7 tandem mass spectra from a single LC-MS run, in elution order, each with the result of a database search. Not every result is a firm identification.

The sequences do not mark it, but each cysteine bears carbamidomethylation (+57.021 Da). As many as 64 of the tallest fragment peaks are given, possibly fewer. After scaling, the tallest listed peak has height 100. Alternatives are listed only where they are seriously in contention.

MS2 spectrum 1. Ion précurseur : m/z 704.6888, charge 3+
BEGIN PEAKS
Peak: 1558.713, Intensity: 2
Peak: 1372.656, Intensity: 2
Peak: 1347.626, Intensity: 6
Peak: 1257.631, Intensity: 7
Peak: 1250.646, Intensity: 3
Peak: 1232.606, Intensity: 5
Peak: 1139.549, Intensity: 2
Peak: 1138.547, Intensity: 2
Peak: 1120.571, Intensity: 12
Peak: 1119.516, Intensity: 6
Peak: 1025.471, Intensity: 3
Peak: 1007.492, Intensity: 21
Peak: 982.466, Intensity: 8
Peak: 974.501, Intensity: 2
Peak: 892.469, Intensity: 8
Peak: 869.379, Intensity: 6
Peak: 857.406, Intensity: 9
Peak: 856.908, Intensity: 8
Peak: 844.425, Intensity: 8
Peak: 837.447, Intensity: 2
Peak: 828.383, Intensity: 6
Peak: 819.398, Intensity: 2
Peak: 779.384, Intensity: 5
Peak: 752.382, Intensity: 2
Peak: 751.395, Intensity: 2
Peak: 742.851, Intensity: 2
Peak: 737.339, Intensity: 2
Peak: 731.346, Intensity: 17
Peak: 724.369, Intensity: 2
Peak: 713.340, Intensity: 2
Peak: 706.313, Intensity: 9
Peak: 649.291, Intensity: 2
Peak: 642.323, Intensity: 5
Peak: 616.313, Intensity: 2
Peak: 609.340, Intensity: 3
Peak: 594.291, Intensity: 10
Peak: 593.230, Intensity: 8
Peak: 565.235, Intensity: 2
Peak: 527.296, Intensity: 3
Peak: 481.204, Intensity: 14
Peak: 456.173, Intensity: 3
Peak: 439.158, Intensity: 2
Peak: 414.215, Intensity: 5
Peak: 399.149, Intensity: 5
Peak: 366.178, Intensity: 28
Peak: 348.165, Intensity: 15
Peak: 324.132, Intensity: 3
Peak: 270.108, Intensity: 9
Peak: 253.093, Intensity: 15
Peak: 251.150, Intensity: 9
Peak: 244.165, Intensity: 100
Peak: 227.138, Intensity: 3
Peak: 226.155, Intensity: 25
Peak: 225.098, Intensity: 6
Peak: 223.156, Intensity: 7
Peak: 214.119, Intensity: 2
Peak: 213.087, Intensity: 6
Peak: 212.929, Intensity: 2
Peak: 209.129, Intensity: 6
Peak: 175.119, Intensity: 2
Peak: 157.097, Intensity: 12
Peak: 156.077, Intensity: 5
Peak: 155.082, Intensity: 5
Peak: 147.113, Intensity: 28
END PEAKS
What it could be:
1) GVGPEGDH[Oxidation]IFLHLDHLDPK 35%
2) GVGP[Oxidation]EGDHIFLHLDHLDPK 30%
Positional isomers that this scan does not fully resolve.
Measured neutral mass: 2111.045 Da
Peak identities (first sequence): 244.17 = y2, 147.11 = y1, 366.18 = int(HLD), 226.16 = y2-H2O, 481.20 = int(DHLD), 157.10 = b2, 414.22 = int(H[Oxidation]IF), 399.15 = int(PEGD), 227.14 = y2-NH3, 527.30 = int(H[Oxidation]IFL), 1025.47 = b10, 609.34 = y5, 1139.55 = b11 iso1, 724.37 = y6, 837.45 = y7, 1138.55 = b11, 974.50 = y8, 214.12 = b3

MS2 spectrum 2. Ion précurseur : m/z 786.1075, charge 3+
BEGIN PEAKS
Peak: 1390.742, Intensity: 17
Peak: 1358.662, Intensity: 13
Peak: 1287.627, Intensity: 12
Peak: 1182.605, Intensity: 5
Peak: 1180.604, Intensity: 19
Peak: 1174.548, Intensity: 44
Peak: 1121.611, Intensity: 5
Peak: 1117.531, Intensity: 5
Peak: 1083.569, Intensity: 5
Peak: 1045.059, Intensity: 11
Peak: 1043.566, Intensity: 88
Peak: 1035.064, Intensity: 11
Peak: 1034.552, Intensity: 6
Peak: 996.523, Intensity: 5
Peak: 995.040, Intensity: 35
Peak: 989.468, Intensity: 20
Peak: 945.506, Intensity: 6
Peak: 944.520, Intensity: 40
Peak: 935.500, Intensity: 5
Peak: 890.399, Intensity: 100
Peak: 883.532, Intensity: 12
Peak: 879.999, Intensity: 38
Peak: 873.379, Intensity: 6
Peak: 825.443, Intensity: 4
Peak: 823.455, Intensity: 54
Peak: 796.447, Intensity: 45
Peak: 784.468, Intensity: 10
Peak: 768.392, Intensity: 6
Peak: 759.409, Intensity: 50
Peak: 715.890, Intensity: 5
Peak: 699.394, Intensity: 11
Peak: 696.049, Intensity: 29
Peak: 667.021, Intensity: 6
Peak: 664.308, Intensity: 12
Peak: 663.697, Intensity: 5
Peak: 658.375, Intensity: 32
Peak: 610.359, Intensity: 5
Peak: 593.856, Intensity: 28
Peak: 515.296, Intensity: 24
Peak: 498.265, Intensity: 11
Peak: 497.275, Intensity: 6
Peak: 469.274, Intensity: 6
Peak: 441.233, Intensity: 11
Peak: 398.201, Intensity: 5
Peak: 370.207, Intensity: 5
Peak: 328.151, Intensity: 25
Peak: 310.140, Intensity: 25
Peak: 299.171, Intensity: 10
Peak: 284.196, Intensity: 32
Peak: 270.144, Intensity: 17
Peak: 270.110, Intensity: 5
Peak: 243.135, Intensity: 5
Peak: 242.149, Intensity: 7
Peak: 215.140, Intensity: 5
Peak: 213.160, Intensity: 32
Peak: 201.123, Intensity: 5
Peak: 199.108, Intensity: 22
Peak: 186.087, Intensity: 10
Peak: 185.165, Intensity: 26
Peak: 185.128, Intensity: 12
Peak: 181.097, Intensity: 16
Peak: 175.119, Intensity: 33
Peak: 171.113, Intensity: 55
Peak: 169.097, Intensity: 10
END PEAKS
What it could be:
1) IGVPTEIKSDEFRVGLVPGSVR picked at isotope +1 99%
Mods: none
Cleavages seen: 15 of 21
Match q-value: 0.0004
Measured neutral mass: 2355.301 Da (M+1 peak)
Order taken from the database: F12-R13, G15-V17, P18-V21
Peak identities: 1043.57 = y19 2+, 171.11 = b2, 823.46 = y15 2+, 759.41 = y14 2+, 944.52 = y17 2+, 880.00 = y16 2+, 995.04 = y18 2+, 175.12 = y1, 658.38 = y12 2+, 213.16 = int(LV), 696.05 = y19 3+, 593.86 = y11 2+, 185.17 = int(LV-CO), 328.15 = int(PTE), 310.14 = int(PTE-H2O), 515.30 = y5, 199.11 = int(PT), 181.10 = int(PT-H2O), 883.53 = y9, 1035.06 = y19-NH3 2+, 498.27 = y5-NH3, 441.23 = int(PTEI), 784.47 = y8, 299.17 = y6-NH3 2+, 215.14 = int(EI-CO), 1121.61 = y21 2+, 243.14 = int(EI), 715.89 = y13 2+

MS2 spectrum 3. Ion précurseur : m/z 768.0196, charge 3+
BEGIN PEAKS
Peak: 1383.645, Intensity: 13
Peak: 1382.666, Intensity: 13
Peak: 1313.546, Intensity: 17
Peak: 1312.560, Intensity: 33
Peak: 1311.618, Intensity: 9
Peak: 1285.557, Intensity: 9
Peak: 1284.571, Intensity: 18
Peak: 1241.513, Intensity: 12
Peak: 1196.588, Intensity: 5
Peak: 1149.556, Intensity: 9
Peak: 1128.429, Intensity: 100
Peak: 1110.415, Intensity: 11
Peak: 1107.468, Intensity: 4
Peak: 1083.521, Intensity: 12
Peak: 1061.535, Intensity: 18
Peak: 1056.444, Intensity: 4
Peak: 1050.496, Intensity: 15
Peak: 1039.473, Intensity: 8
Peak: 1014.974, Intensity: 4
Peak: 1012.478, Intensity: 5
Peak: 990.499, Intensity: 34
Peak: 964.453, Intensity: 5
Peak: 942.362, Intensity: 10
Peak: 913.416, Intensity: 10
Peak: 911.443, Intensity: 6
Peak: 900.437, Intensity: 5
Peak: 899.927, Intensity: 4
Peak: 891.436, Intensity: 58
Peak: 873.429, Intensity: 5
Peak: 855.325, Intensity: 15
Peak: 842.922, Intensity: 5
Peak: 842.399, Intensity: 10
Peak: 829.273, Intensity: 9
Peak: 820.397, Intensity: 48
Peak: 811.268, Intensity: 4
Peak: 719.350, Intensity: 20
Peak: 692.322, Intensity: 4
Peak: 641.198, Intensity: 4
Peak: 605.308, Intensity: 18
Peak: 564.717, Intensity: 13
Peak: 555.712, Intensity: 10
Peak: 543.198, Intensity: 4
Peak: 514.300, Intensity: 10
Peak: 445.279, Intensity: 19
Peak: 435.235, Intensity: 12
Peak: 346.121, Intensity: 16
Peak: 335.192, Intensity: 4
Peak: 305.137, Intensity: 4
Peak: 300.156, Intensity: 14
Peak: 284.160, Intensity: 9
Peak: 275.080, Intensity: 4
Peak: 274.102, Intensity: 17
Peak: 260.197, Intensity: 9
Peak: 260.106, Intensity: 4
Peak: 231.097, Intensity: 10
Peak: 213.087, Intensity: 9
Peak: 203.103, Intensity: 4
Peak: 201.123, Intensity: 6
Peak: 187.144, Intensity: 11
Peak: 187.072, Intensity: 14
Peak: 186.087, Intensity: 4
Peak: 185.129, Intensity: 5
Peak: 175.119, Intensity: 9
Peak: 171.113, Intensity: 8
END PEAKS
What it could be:
1) SGETEDSTIADLAVATNCGQIK with a sodium ion in place of a proton (+21.982 Da); the site is not settled 90%
Measured neutral mass: 2301.037 Da
Peak identities: 1128.43 = b11, 891.44 = y8, 820.40 = y7, 990.50 = y9, 1312.56 = b13, 719.35 = y6, 445.28 = y4, 1061.54 = y10, 605.31 = y5, 274.10 = b3, 187.07 = int(GE), 300.16 = int(IAD), 1241.51 = b12, 1110.42 = b11-H2O, 942.36 = b9, 231.10 = int(ET), 260.20 = y2, 213.09 = int(ET-H2O), 829.27 = b8, 171.11 = int(AV), 873.43 = y8-H2O, 185.13 = int(IA), 964.45 = y18 2+, 275.08 = int(NC), 641.20 = b6, 186.09 = int(GQ), 1014.97 = y19 2+, 203.10 = int(ET-CO), 811.27 = b8-H2O, 899.93 = y17 2+

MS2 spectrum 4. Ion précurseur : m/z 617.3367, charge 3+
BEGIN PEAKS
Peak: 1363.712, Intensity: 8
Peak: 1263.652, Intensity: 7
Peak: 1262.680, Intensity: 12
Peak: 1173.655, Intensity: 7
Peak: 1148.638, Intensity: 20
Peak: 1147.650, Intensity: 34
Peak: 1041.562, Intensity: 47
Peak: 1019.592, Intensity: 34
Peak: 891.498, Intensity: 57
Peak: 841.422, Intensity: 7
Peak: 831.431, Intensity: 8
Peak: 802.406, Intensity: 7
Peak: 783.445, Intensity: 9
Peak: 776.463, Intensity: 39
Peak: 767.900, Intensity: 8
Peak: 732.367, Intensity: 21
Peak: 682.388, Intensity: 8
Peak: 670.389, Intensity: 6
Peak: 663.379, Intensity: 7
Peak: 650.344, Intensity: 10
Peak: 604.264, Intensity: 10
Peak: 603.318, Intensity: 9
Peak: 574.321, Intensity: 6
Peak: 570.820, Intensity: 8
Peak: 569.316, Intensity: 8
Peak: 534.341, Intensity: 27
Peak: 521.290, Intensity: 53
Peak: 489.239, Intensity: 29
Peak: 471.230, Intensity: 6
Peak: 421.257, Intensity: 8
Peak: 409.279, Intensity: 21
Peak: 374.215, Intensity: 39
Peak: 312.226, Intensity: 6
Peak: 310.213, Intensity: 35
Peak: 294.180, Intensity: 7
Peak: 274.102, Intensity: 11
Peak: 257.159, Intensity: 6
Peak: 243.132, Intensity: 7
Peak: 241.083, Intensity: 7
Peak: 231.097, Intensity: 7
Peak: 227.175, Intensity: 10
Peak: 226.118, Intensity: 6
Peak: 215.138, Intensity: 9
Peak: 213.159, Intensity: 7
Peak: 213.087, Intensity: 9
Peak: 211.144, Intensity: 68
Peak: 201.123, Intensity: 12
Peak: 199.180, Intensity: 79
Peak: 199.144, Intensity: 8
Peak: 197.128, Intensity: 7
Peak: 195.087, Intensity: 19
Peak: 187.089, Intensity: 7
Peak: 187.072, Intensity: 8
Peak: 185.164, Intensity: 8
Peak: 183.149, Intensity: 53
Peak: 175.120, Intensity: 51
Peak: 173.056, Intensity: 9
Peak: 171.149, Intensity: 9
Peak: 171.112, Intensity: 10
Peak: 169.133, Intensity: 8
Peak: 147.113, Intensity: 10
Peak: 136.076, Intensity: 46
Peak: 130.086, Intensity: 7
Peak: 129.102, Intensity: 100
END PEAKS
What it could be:
1) IVEETEGAKDLELFVR picked at isotope +2 90%
Mods: none
Cleavages seen: 9 of 15
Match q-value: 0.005
Measured neutral mass: 1848.988 Da (M+2 peak)
Order taken from the database: I1-V2, E3-E6, G7-A8, F14-V15
Peak identities: 891.50 = y7, 175.12 = y1, 776.46 = y6, 1147.65 = y10, 1019.59 = y8, 534.34 = y4, 185.16 = a2, 421.26 = y3, 213.16 = b2, 663.38 = y5, 257.16 = y2-NH3, 574.32 = y10 2+

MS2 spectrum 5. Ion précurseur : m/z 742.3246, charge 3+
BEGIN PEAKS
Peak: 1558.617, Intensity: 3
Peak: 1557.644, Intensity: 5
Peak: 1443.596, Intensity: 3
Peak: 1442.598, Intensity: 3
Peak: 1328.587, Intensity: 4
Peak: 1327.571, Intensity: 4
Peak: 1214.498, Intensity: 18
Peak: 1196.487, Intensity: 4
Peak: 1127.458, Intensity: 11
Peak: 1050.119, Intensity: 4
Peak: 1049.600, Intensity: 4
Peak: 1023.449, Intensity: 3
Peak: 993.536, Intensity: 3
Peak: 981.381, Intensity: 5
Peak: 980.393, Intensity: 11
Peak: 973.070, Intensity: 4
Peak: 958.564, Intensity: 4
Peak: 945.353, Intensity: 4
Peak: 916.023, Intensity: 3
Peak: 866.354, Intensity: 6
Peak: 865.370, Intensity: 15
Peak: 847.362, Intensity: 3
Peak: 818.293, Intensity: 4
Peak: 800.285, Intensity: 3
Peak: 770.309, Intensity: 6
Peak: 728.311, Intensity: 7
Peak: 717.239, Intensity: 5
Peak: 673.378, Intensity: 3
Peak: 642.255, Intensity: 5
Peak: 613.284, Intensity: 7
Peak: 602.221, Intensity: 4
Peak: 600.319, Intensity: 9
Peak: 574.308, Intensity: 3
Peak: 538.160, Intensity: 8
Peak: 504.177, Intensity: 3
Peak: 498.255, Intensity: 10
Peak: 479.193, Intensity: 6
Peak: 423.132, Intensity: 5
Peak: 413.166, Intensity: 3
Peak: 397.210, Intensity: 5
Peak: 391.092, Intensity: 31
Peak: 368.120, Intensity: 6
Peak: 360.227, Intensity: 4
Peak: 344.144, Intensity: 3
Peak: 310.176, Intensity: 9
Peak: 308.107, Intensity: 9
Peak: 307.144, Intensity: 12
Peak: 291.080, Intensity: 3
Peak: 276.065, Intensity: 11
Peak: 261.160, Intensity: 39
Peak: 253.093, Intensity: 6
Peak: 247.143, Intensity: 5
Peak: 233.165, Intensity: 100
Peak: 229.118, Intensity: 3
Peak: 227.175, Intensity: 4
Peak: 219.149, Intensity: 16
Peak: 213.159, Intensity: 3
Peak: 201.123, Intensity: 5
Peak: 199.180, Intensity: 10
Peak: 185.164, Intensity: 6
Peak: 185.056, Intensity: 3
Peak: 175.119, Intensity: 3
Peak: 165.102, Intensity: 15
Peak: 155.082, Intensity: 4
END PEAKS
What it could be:
1) FIVFCDDLSFDHDDTSYK picked at isotope +1 99%
Mods: only the fixed ones
Cleavages seen: 14 of 17
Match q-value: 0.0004
Measured neutral mass: 2223.952 Da (M+1 peak)
Order taken from the database: F1-I2, F4-C5, Y17-K18
Peak identities: 233.17 = a2, 261.16 = b2, 391.09 = int(CDD), 1214.50 = y10, 219.15 = int(VF-CO), 865.37 = y7, 307.14 = y5 2+, 980.39 = y8, 1127.46 = y9, 276.07 = int(CD), 498.26 = y4, 310.18 = y2, 308.11 = int(FC), 538.16 = int(FCDD), 613.28 = y5, 728.31 = y6, 253.09 = int(DH), 770.31 = y13-H2O 2+, 368.12 = int(DHD), 185.16 = int(IV-CO), 247.14 = int(VF), 397.21 = y3, 1557.64 = y13, 201.12 = int(LS), 423.13 = int(FCD), 1327.57 = y11, 1196.49 = y10-H2O, 360.23 = b3, 229.12 = int(DL), 847.36 = y7-H2O, 213.16 = int(IV), 344.14 = int(DDL), 504.18 = int(CDDL), 1443.60 = y12 iso1, 1442.60 = y12

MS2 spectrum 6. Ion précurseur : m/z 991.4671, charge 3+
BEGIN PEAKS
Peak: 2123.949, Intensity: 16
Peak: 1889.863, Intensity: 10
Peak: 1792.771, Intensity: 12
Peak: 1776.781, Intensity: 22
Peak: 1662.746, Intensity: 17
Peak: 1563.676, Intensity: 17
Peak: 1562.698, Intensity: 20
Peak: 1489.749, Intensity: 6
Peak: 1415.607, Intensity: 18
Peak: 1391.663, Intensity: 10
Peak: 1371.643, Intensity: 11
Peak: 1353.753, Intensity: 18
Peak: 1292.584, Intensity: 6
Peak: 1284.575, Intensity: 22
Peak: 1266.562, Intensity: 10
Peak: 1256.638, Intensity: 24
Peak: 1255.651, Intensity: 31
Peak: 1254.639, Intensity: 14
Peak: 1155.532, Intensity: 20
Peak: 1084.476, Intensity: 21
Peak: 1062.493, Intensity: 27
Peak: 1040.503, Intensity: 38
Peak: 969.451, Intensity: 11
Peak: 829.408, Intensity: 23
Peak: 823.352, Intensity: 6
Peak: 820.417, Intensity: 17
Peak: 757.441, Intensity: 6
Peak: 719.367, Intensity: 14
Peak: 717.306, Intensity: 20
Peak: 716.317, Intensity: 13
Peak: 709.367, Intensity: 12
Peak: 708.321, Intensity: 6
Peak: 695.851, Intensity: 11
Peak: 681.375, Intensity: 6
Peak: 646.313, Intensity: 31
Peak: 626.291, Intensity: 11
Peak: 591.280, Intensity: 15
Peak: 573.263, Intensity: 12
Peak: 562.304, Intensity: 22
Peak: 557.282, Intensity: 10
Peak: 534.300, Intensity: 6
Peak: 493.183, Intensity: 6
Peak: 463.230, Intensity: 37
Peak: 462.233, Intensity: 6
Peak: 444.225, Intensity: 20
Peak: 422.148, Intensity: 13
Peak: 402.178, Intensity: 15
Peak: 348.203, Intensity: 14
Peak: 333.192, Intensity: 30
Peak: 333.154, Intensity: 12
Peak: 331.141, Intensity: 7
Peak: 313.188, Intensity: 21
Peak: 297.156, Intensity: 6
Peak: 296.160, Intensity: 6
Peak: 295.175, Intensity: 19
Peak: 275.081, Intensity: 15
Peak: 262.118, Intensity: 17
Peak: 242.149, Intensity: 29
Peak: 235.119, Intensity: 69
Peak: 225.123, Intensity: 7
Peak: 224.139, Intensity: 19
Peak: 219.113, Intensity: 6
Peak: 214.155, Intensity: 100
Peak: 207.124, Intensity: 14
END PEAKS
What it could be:
1) QIAFNCIPHIDVFMEDGYTKEEWK picked at isotope +2 99%
Mods: only the fixed ones
Cleavages seen: 15 of 23
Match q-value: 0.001
Measured neutral mass: 2971.379 Da (M+2 peak)
Order taken from the database: Q1-I2, F4-I7, P8-H9, D11-V12, G17-Y18, W23-K24
Peak identities: 214.16 = a2, 235.12 = int(PH), 1040.50 = y8, 463.23 = int(PHID), 646.31 = b11-H2O 2+, 333.19 = y2, 242.15 = b2, 1062.49 = y17 2+, 829.41 = b7-H2O, 1776.78 = y14, 1284.58 = y10, 313.19 = b3, 1155.53 = y9, 717.31 = b6-NH3, 444.23 = y3-H2O, 1562.70 = y12, 295.18 = b3-H2O, 224.14 = b2-H2O, 1415.61 = y11, 820.42 = y6, 262.12 = int(FN), 2123.95 = y17, 275.08 = int(NC), 591.28 = y4, 348.20 = int(IPH), 207.12 = int(PH-CO), 719.37 = y5, 716.32 = b6-H2O, 422.15 = int(FNC), 573.26 = y4-H2O, 709.37 = int(PHIDVF), 333.15 = int(AFN), 695.85 = b12-H2O 2+, 1889.86 = y15, 1266.56 = y10-H2O, 557.28 = b5-NH3, 1391.66 = b12-NH3, 225.12 = b2-NH3, 493.18 = int(AFNC), 296.16 = b3-NH3, 219.11 = int(AF), 1292.58 = b11-NH3, 462.23 = y3, 708.32 = y11 2+

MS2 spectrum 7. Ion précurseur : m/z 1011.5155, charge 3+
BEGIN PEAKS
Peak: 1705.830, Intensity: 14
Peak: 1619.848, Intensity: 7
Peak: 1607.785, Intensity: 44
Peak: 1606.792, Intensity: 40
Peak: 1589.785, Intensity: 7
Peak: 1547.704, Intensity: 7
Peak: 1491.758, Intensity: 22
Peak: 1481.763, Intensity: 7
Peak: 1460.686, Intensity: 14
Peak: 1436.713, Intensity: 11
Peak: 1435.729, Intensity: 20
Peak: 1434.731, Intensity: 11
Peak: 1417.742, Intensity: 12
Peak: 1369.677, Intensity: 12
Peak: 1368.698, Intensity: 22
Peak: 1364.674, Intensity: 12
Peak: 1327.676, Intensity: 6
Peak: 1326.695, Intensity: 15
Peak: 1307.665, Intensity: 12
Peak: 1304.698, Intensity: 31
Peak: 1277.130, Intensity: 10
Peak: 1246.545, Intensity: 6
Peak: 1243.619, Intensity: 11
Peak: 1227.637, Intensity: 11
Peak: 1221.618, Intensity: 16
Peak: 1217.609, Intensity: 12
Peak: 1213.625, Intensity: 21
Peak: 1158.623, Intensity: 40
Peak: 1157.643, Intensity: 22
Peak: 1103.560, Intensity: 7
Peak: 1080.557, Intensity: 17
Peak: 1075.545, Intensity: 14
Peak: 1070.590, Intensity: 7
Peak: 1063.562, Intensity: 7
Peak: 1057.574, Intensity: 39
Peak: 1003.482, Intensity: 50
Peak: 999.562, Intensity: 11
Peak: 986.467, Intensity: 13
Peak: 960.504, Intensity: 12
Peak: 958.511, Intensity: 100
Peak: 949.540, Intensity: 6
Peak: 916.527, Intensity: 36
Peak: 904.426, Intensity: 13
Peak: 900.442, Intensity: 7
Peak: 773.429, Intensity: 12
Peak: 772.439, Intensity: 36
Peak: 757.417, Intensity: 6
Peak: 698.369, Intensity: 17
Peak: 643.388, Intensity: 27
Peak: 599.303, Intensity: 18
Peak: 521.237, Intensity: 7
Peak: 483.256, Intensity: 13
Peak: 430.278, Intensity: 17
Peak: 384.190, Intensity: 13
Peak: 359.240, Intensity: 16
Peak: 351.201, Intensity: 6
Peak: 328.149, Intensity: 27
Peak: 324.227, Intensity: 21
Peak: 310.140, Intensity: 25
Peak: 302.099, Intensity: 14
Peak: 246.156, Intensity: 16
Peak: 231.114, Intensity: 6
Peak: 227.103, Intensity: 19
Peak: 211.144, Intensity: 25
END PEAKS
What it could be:
1) DKYNPTGQVPILVDGEFTVWES[Formyl]VAIAR 35%
Measured neutral mass: 3031.525 Da
Peak identities: 958.51 = y17-NH3 2+, 1003.48 = b9, 1607.79 = y14, 1304.70 = y24-H2O 2+, 1213.63 = b11, 324.23 = int(PIL), 1435.73 = y12, 227.10 = b2-NH3, 430.28 = y4, 246.16 = y2, 359.24 = y3, 1326.70 = b12, 302.10 = int(DGE), 384.19 = int(PTGQ), 904.43 = b8, 986.47 = b9-NH3, 483.26 = int(PTGQV), 773.43 = y7, 1243.62 = b22-H2O 2+, 1589.79 = y14-H2O, 521.24 = b4

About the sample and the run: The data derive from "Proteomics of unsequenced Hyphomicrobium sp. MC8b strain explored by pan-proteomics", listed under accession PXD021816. Source organism: Hyphomicrobium sp. MC8b. The sample: strain: MC8b; material: cells; medium: mineral minimal medium; time: exponential phase; genome: PRJEB40967. Cleavage enzyme: trypsin. Measured on Q Exactive HF.